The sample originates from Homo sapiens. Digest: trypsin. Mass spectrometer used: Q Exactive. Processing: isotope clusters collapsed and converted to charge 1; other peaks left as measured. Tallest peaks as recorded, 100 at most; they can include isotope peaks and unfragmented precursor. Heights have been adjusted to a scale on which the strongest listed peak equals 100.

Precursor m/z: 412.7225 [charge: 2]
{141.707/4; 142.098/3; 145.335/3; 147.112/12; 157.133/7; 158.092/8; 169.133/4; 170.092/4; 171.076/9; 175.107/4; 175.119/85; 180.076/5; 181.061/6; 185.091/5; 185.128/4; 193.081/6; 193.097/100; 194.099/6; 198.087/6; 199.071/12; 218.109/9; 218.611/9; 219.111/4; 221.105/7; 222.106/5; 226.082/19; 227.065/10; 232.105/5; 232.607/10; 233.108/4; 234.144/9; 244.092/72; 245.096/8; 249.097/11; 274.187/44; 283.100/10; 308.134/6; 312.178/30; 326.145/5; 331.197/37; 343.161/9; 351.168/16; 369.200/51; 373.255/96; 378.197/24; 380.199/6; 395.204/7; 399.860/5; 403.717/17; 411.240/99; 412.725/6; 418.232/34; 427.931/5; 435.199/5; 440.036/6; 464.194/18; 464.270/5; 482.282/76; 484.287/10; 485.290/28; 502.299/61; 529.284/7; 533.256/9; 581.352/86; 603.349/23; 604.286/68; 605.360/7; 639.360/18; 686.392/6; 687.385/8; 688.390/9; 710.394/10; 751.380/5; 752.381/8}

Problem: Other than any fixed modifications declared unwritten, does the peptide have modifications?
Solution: No, nothing to report.

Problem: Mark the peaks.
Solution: 158.092 y1-NH3, 175.119 y1, 226.082 b2-H2O, 227.065 b2-NH3, 244.092 b2, 245.096 b2 isotope, 312.178 y2, 343.161 b3, 369.200 y3, 403.717 precursor-H2O++, 412.725 precursor++, 464.270 y4-H2O, 482.282 y4, 581.352 y5

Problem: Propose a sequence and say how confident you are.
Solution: DQVIGHR (0.98)

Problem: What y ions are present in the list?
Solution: y1, y2, y3, y4 and y5.